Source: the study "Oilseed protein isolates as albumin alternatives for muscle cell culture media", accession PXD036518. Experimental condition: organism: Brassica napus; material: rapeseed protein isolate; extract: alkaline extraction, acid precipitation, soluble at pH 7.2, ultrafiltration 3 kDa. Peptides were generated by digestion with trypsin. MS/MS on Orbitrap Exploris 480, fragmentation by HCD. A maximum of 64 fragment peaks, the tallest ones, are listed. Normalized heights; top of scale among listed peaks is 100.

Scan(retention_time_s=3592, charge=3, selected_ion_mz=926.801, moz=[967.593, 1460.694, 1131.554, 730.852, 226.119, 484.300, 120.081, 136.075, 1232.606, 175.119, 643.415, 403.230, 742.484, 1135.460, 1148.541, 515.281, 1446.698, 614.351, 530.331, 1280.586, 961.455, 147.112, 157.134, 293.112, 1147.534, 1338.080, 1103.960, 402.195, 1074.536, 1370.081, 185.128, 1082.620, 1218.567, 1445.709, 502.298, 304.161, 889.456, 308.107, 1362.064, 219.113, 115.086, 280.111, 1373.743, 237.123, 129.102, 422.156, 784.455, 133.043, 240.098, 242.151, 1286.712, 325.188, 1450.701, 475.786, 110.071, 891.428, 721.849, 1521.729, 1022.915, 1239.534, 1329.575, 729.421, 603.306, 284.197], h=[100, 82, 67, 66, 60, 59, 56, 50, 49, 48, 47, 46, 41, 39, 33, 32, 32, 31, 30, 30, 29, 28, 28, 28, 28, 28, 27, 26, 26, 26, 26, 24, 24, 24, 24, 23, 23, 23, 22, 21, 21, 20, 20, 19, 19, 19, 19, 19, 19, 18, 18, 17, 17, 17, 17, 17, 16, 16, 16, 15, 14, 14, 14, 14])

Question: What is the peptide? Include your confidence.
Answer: TTQALVIGIYEEPMTGGQC(+57.02)NLVVER [0.99]

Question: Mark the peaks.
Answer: 175.119 is y(1); 304.161 is y(2); 403.230 is y(3); 502.298 is y(4); 729.421 is y(6); 889.456 is y(7); 1074.536 is y(9); 1131.554 is y(10); 1232.606 is y(11); 1460.694 is y(13); 730.852 is y(13)(2+); 402.195 is b(4); 515.281 is b(5); 614.351 is b(6); 784.455 is b(8); 721.849 is y(13)-H2O(2+); 284.197 is internal ALV; 422.156 is internal YEE; 133.043 is immonium C(cam); 136.075 is immonium Y

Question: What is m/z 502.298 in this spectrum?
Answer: At m/z 502.298 the ion is y(4), which denotes the last 4 residues (VVER), charge 1+.

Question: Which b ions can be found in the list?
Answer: b4, b5, b6 and b8.

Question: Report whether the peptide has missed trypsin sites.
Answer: No, none.

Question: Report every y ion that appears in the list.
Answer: y1, y2, y3, y4, y6, y7, y9, y10, y11 and y13.